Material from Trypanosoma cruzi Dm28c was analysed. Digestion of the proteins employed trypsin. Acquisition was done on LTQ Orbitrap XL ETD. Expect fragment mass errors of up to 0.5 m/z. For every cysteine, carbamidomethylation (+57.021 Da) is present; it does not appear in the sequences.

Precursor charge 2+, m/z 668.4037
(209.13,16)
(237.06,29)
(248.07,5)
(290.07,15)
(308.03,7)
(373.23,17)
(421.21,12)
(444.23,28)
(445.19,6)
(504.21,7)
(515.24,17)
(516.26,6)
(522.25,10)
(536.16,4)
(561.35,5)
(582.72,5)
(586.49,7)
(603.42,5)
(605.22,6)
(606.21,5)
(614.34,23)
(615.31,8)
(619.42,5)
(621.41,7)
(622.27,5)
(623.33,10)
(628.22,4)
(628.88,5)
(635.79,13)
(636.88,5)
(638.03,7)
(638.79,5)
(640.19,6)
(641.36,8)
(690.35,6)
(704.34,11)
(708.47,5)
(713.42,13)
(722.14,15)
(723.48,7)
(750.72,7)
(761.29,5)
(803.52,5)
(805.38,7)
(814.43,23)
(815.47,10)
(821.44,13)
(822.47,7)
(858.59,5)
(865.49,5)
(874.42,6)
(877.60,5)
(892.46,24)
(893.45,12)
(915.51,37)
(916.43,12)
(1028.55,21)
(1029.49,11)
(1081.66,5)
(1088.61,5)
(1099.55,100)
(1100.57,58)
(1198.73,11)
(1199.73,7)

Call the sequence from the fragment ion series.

Precursor m/z = 668.4037, charge = 2+, neutral mass = 1334.793 Da.

y series read C-terminus first; origin at water plus a proton (19.018):
y2 248.07: +229.05 = a gap (could be D + N, or K/Q + T, in either order)
y4 444.23: +196.16 = a gap (could be P + V, in either order)
y5 515.24: +71.01 = A
y6 614.34: +99.10 = V
y7 713.42: +99.08 = V
y8 814.43: +101.01 = T
y9 915.51: +101.08 = T
y10 1028.55: +113.04 = L/I
y11 1099.55: +71.00 = A
y12 1198.73: +99.18 = V
From: last y ion; to: whole peptide (MH+); difference: 137.07 = H

The b series is read from the N-terminus and starts from a proton (1.007):
b2 237.06: +236.05 = a gap (could be H + V, in either order)
b3 308.03: +70.97 = A
b4 421.21: +113.18 = L/I
b5 522.25: +101.04 = T
b6 623.33: +101.08 = T
b8 821.44: +198.11 = a gap (could be P + T, or V + V, in either order)
b9 892.46: +71.02 = A
b11 1088.61: +196.15 = a gap (could be P + V, in either order)
What remains between the final b ion and the whole peptide (MH+, less water)? 229.18 = a gap (could be D + N, or K/Q + T, in either order)

Result: HVALTTVVA{196.15}{229.05}, incomplete where a mass is shown. L = Leu or Ile.

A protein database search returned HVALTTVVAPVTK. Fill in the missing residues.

196.15 Da is PV, whose residues add up to 196.121.
229.05 Da is TK, whose residues add up to 229.143.
Peptide mass: 1334.792 Da (calculated).

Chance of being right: 99%
Matched peaks:
248.07  y2
444.23  y4
515.24  y5
614.34  y6
713.42  y7
814.43  y8
915.51  y9
1028.55  y10
1099.55  y11
1198.73  y12
237.06  b2
308.03  b3
421.21  b4
522.25  b5
623.33  b6
821.44  b8
892.46  b9
1088.61  b11
1081.66  y11-H2O
290.07  b3-H2O
504.21  b5-H2O
605.22  b6-H2O
704.34  b7-H2O
803.52  b8-H2O
874.42  b9-H2O
209.13  a2
445.19  y4 iso1
516.26  y5 iso1
615.31  y6 iso1
815.47  y8 iso1
822.47  b8 iso1
893.45  b9 iso1
916.43  y9 iso1
1029.49  y10 iso1
1100.57  y11 iso1
1199.73  y12 iso1